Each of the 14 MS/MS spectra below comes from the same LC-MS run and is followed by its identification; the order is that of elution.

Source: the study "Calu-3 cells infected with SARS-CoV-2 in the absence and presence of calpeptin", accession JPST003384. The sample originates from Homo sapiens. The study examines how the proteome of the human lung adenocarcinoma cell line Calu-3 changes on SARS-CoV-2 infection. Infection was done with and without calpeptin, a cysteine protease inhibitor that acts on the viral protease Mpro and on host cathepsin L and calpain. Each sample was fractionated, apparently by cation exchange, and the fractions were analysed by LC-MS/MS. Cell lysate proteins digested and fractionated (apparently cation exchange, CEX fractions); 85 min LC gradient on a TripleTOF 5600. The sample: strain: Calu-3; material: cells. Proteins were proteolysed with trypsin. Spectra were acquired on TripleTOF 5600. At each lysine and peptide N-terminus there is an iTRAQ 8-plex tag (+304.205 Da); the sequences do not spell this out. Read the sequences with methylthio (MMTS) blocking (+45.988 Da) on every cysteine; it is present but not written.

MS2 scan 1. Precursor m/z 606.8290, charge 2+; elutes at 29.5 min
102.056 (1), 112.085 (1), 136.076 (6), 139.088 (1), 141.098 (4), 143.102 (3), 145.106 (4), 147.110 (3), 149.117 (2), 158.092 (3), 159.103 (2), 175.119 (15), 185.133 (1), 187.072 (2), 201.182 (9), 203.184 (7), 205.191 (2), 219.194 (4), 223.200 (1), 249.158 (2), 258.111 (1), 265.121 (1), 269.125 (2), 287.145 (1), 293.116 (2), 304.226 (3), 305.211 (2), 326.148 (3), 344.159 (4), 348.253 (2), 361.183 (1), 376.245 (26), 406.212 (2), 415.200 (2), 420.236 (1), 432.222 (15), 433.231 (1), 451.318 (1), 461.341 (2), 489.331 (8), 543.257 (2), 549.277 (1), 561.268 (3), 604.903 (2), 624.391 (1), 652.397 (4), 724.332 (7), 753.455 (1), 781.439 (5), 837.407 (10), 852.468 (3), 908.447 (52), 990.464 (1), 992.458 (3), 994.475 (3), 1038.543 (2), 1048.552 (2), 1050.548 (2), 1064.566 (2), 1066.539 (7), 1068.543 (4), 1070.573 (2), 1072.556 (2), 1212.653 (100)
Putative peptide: ALYEAGER - very strong, 99%
Explained peaks: 102.06 (immonium E) | 112.09 (immonium R-NH3) | 136.08 (immonium Y) | 158.09 (y1-NH3) | 175.12 (y1) | 258.11 (int(EAG)) | 305.21 (cleaved tag) | 344.16 (y3-NH3) | 348.25 (a1) | 361.18 (y3) | 376.25 (b1) | 415.20 (y4-NH3) | 432.22 (y4) | 461.34 (a2) | 489.33 (b2) | 543.26 (y5-H2O) | 561.27 (y5) | 624.39 (a3) | 652.40 (b3) | 724.33 (y6) | 781.44 (b4) | 837.41 (y7) | 852.47 (b5) | 1038.54 (b7) | 1212.65 (p)

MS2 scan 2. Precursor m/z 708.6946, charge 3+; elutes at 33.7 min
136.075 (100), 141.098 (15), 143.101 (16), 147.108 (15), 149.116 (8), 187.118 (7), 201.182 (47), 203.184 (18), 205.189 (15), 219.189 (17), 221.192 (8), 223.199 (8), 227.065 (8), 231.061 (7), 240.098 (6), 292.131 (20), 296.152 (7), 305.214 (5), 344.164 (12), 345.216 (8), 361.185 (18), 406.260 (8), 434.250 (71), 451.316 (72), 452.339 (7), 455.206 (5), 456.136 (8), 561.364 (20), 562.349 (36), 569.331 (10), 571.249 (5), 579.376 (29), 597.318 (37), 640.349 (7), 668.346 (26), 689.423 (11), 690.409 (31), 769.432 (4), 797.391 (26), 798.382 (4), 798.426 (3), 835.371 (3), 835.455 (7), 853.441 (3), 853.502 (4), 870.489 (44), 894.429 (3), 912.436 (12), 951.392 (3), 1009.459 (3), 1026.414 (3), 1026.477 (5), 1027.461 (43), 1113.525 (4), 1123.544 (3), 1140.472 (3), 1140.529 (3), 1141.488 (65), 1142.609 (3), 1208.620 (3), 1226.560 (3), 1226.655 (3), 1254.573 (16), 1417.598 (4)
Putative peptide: EYAEDDNIYQQK - very strong, 99%
Explained peaks: 136.08 (immonium Y) | 231.06 (int(DD)) | 305.21 (cleaved tag) | 406.26 (a1) | 434.25 (b1) | 451.32 (y1) | 561.36 (y2-H2O) | 562.35 (y2-NH3) | 569.33 (a2) | 579.38 (y2) | 597.32 (b2) | 640.35 (a3) | 668.35 (b3) | 689.42 (y3-H2O) | 690.41 (y3-NH3) | 797.39 (b4) | 870.49 (y4) | 894.43 (b5-H2O) | 912.44 (b5) | 1009.46 (b6-H2O) | 1027.46 (b6) | 1141.49 (b7) | 1254.57 (b8)

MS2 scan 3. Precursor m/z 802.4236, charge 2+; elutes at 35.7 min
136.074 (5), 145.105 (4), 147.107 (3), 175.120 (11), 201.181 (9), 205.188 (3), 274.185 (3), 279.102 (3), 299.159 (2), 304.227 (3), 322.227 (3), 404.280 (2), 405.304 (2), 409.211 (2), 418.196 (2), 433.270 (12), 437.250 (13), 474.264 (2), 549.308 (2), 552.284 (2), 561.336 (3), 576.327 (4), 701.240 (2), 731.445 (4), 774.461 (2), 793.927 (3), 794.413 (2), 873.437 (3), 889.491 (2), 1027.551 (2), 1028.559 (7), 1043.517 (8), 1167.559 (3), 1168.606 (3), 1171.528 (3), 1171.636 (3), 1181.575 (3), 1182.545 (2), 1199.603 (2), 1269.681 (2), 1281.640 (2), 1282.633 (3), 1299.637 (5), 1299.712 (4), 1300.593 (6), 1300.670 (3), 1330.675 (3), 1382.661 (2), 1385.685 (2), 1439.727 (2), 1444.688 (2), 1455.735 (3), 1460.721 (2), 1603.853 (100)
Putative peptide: QQGLASYDYVR - very strong, 99%
Explained peaks: 136.07 (immonium Y) | 175.12 (y1) | 274.19 (y2) | 433.27 (b1) | 437.25 (y3) | 552.28 (y4) | 561.34 (b2) | 731.45 (b4) | 889.49 (b6) | 1043.52 (y9) | 1330.68 (b9) | 1603.85 (p)

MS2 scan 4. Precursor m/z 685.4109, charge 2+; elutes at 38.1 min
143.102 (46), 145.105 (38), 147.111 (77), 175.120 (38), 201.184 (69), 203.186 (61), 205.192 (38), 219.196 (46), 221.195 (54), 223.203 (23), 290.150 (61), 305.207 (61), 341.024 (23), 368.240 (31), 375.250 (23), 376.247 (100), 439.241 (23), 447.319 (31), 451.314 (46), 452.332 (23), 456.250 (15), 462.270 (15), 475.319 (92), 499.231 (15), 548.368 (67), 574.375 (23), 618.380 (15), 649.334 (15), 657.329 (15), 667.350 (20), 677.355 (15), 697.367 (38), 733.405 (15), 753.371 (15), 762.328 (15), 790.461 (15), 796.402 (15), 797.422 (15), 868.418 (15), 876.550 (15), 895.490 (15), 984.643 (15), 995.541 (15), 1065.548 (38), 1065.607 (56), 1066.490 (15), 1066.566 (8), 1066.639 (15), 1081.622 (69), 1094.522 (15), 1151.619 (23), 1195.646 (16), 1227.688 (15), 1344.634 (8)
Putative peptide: AVVVCPK - strong, 90%
Explained peaks: 376.25 (b1) | 447.32 (a2) | 451.31 (y1) | 475.32 (b2) | 548.37 (y2) | 574.38 (b3) | 697.37 (y3) | 895.49 (y5)

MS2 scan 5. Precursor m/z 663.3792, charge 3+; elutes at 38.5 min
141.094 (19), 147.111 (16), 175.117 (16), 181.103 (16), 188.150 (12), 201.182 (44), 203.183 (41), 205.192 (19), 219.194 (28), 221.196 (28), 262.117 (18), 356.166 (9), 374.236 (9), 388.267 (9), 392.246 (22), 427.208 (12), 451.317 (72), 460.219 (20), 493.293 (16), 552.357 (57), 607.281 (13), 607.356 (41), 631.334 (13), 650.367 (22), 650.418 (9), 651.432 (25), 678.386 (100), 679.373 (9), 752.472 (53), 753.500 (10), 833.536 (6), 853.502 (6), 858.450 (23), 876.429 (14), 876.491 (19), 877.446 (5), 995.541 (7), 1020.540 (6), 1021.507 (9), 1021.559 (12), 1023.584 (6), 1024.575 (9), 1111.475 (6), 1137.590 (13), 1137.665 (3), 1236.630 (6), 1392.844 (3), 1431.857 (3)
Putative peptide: STGGAPTFNVTVTK - very strong, 99%
Explained peaks: 262.12 (int(FN)) | 392.25 (b1) | 451.32 (y1) | 460.22 (int(PTFN)) | 493.29 (b2) | 552.36 (y2) | 607.36 (y8++) | 651.43 (y3) | 678.39 (b5) | 752.47 (y4) | 833.54 (y5-H2O) | 858.45 (b7-H2O) | 1137.59 (b9) | 1236.63 (b10)

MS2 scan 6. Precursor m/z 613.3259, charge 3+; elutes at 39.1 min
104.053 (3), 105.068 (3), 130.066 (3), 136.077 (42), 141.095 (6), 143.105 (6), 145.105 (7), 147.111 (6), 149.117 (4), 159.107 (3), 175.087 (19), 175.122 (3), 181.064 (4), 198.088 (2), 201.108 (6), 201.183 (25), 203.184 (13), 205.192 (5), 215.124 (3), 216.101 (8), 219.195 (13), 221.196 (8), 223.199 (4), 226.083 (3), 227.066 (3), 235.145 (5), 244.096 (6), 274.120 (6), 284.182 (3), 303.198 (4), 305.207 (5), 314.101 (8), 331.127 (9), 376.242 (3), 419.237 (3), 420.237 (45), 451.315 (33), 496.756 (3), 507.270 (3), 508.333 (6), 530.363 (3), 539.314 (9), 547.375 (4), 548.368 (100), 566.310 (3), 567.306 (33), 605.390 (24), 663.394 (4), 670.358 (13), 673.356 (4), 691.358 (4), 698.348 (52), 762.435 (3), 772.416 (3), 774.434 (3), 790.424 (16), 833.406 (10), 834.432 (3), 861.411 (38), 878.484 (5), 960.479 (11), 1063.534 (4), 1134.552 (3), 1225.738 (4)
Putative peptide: DFMYVSQDPK - very strong, 99%
Explained peaks: 104.05 (immonium M) | 136.08 (immonium Y) | 420.24 (b1) | 451.32 (y1) | 539.31 (a2) | 548.37 (y2) | 567.31 (b2) | 663.39 (y3) | 670.36 (a3) | 698.35 (b3) | 774.43 (y4-NH3) | 861.41 (b4) | 878.48 (y5) | 960.48 (b5)

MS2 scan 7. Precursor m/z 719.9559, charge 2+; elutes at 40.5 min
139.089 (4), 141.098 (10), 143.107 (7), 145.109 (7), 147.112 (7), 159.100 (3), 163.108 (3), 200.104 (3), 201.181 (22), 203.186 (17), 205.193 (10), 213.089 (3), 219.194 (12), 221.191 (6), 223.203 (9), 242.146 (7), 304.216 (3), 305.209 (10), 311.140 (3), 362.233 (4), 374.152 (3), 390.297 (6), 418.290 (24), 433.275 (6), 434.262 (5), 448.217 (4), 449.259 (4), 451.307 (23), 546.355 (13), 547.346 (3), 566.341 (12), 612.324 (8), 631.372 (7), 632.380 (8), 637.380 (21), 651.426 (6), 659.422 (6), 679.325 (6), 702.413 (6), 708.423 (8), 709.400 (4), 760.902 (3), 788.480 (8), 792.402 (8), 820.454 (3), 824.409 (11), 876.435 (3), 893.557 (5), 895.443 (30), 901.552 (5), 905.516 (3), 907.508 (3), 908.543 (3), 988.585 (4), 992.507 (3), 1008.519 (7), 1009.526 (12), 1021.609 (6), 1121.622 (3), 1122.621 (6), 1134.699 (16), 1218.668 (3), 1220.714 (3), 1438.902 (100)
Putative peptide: LQLELSK - strong, 90%
Explained peaks: 305.21 (cleaved tag) | 390.30 (a1) | 418.29 (b1) | 451.31 (y1) | 546.36 (b2) | 651.43 (y3) | 659.42 (b3) | 788.48 (b4) | 893.56 (y5) | 901.55 (b5) | 988.59 (b6) | 1021.61 (y6)

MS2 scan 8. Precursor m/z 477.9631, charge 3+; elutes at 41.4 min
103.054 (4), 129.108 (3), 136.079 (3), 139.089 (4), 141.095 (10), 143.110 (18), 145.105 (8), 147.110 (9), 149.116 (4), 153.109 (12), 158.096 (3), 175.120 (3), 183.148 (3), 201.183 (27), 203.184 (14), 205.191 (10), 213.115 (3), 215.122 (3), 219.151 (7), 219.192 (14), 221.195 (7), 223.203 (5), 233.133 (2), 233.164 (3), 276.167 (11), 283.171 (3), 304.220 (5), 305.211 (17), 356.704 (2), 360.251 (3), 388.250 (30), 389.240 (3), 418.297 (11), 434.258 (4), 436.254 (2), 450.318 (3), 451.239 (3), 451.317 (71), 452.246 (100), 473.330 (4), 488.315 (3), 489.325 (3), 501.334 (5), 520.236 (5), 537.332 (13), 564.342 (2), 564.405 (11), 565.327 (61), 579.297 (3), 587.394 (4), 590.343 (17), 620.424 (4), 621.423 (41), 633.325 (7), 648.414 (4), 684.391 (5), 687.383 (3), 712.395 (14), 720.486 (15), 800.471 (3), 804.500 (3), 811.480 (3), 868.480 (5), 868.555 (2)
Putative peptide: M[+15.9949]IFVGIK - very strong, 99%
Explained peaks: 305.21 (cleaved tag) | 451.32 (y1) | 452.25 (b1) | 501.33 (b2-CH4SO) | 537.33 (a2) | 564.41 (y2) | 565.33 (b2) | 621.42 (y3) | 712.40 (b3) | 720.49 (y4) | 811.48 (b4) | 868.48 (b5)

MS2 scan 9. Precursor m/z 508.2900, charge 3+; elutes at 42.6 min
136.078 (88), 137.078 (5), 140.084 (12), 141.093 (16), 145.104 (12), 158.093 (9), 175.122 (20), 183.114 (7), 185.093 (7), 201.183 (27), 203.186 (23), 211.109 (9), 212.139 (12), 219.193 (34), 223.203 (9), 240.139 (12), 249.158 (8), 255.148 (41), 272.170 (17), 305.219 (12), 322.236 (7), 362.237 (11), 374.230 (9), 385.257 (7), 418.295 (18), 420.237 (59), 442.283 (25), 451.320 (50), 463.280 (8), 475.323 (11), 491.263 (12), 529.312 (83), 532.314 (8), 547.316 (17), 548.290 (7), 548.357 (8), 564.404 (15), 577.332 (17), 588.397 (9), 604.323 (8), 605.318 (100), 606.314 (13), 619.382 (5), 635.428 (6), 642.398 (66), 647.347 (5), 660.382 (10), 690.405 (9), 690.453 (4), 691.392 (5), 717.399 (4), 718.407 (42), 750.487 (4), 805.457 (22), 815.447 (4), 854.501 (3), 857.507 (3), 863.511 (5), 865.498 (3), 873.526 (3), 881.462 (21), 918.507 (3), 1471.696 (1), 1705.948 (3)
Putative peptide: DANLYISGLPR - very strong, 99%
Explained peaks: 136.08 (immonium Y) | 158.09 (y1-NH3) | 175.12 (y1) | 255.15 (y2-NH3) | 272.17 (y2) | 385.26 (y3) | 420.24 (b1) | 442.28 (y4) | 463.28 (a2) | 529.31 (y5) | 577.33 (a3) | 605.32 (b3) | 642.40 (y6) | 690.41 (a4) | 718.41 (b4) | 805.46 (y7) | 881.46 (b5)

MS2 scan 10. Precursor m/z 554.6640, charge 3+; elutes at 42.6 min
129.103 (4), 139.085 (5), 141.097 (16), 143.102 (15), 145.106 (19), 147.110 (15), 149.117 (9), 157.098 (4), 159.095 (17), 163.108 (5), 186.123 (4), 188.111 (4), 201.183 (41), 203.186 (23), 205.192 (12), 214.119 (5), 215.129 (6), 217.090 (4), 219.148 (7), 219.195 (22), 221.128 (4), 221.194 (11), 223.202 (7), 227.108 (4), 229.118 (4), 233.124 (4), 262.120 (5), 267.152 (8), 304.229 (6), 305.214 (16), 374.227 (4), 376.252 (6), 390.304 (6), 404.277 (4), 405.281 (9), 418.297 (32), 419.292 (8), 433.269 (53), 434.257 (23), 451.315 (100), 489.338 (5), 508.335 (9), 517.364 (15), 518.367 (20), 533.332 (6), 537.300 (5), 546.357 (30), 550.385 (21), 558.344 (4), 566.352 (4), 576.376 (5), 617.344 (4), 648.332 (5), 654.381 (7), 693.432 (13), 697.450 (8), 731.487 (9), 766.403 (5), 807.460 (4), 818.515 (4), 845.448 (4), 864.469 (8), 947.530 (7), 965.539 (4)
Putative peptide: QIFNGTFVK - very strong, 99%
Explained peaks: 305.21 (cleaved tag) | 405.28 (a1) | 433.27 (b1) | 451.32 (y1) | 518.37 (a2) | 546.36 (b2) | 550.39 (y2) | 693.43 (b3) | 697.45 (y3) | 807.46 (b4) | 947.53 (b6-H2O) | 965.54 (b6)

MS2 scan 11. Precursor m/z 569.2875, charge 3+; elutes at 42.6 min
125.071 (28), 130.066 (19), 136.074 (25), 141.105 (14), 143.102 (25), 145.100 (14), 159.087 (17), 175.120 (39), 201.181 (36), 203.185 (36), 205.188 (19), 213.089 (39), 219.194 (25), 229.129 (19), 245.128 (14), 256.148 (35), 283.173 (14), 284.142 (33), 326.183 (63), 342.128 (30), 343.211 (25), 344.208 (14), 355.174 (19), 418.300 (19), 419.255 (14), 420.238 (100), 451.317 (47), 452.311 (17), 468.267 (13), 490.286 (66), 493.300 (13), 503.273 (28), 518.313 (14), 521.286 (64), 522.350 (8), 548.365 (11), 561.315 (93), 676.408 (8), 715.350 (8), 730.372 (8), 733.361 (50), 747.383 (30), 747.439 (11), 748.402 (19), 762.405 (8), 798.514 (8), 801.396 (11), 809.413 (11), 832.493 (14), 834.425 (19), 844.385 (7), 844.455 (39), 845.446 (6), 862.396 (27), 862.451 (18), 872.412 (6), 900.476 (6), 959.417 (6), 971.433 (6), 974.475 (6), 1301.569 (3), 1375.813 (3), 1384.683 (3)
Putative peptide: DTPDEPWAFPAR - very strong, 99%
Explained peaks: 175.12 (y1) | 213.09 (int(PD)) | 229.13 (y2-NH3) | 245.13 (int(FP)) | 326.18 (y3-NH3) | 342.13 (int(PDE)) | 343.21 (y3) | 355.17 (int(PWA)) | 420.24 (b1) | 490.29 (y4) | 493.30 (a2) | 503.27 (b2-H2O) | 521.29 (b2) | 561.32 (y5) | 715.35 (b4-H2O) | 730.37 (y6-NH3) | 733.36 (b4) | 747.38 (y6) | 844.39 (b5-H2O) | 844.46 (y7) | 862.40 (b5)

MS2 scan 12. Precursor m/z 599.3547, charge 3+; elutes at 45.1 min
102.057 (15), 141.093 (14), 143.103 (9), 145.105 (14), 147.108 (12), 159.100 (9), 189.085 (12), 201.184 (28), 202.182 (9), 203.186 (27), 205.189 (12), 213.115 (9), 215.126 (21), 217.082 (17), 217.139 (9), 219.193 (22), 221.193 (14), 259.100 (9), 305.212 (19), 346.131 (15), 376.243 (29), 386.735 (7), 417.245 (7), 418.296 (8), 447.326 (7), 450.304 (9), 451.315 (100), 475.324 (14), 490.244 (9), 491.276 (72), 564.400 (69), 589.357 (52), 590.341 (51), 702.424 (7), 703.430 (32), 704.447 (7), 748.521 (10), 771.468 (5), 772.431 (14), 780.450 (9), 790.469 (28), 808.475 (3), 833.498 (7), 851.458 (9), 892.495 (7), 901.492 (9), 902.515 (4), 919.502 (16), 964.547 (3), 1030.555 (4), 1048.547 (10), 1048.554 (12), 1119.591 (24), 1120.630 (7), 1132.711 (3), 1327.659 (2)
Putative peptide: ADVLSEEAILK - very strong, 99%
Explained peaks: 189.09 (int(SE-CO)) | 217.08 (int(SE)) | 305.21 (cleaved tag) | 376.24 (b1) | 451.32 (y1) | 491.28 (b2) | 564.40 (y2) | 590.34 (b3) | 703.43 (b4) | 748.52 (y4) | 790.47 (b5) | 901.49 (b6-H2O) | 919.50 (b6) | 1048.55 (b7) | 1119.59 (b8)

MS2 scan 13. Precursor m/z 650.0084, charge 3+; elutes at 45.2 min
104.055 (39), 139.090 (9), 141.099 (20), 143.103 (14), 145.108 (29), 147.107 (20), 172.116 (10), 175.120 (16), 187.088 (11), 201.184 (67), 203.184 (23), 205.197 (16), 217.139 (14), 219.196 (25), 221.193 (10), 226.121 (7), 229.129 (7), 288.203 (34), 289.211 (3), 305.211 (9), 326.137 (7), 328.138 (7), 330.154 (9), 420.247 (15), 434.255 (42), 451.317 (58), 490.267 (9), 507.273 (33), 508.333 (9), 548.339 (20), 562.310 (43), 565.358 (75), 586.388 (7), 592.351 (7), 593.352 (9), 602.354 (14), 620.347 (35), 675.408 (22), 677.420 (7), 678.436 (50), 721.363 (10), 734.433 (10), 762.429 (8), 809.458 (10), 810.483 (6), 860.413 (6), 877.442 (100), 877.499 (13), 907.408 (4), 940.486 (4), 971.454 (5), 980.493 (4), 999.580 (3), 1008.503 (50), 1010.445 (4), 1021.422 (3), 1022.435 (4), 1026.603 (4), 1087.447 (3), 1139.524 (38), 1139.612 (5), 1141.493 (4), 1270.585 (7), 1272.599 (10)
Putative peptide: EQLSDMMMINK - very strong, 99%
Explained peaks: 104.06 (immonium M) | 305.21 (cleaved tag) | 434.26 (b1) | 451.32 (y1) | 548.34 (y2-NH3) | 562.31 (b2) | 565.36 (y2) | 675.41 (b3) | 678.44 (y3) | 734.43 (a4) | 762.43 (b4) | 877.44 (b5) | 980.49 (a6) | 1008.50 (b6) | 1139.52 (b7) | 1270.59 (b8)

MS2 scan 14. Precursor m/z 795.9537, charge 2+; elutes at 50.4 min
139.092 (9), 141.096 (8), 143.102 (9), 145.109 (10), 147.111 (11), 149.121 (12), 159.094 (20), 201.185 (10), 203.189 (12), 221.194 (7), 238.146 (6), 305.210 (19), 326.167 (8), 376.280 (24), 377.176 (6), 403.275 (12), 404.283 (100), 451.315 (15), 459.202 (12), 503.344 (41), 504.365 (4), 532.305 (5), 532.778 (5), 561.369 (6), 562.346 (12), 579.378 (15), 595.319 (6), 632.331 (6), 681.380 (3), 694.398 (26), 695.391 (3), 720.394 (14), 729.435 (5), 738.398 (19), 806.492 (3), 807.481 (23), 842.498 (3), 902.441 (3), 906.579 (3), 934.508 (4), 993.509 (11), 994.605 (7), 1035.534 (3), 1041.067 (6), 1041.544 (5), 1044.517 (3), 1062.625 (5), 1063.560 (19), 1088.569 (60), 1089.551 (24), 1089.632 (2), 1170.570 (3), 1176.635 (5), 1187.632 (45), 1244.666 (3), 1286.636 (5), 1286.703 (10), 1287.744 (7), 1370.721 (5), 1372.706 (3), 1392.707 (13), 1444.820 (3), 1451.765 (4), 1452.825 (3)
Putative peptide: VVPCLVTPVTGR - strong, 90%
Explained peaks: 376.28 (a1) | 404.28 (b1) | 503.34 (b2) | 729.44 (y7) | 842.50 (y8) | 1088.57 (y10) | 1187.63 (y11)